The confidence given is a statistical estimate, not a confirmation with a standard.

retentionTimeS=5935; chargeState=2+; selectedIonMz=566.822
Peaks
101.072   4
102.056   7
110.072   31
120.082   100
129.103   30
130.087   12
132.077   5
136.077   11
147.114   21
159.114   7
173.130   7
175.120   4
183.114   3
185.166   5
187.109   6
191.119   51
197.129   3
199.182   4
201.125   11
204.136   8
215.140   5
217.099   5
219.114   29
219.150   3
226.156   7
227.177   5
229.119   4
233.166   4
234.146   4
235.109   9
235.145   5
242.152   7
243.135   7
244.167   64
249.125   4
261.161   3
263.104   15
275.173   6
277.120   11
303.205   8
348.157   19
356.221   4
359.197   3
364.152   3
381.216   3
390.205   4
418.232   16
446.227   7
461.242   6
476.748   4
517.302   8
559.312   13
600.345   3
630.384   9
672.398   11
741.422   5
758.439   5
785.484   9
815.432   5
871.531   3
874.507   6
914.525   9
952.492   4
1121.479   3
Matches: {"AFELILSDPK": "90%"}
Modified residues: none | Chemical formula: C53H85N11O16 | Monoisotopic mass: 1131.6176 Da | Matched intensity: 66% | Bond coverage: 8 of 9 | Protein match: Succinate--CoA ligase [ADP-forming] subunit beta, mitochondrial (LSC2, A0A1D8PTB5) | Observed mass: 1131.629 Da | Stretches of unproven order: A1-F2
Assignments: imm E (102.056) | imm F (120.082) | y1-H2O (129.103) | y1-NH3 (130.087) | y1 (147.114) | int LS-CO (173.130) | int LS-H2O (183.114) | a2 (191.119) | int LI-CO (199.182) | int LS (201.125) | int EL-CO (215.140) | b2 (219.114) | y2-H2O (226.156) | int LI (227.177) | int EL (243.135) | y2 (244.167) | int FE-CO (249.125) | int FE (277.120) | b3 (348.157) | int ELI (356.221) | y3 (359.197) | int FEL (390.205) | y4 (446.227) | b4 (461.242) | y5 (559.312) | y6 (672.398) | y7 (785.484) | y8 (914.525)

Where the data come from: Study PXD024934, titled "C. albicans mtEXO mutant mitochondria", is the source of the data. Organism(s): Candida albicans. Sample conditions: material: isolated mitochondria; extract: FASP trypsin digest. The peptides come from proteins digested with trypsin. Instrument = LTQ Orbitrap Elite; fragmentation = HCD.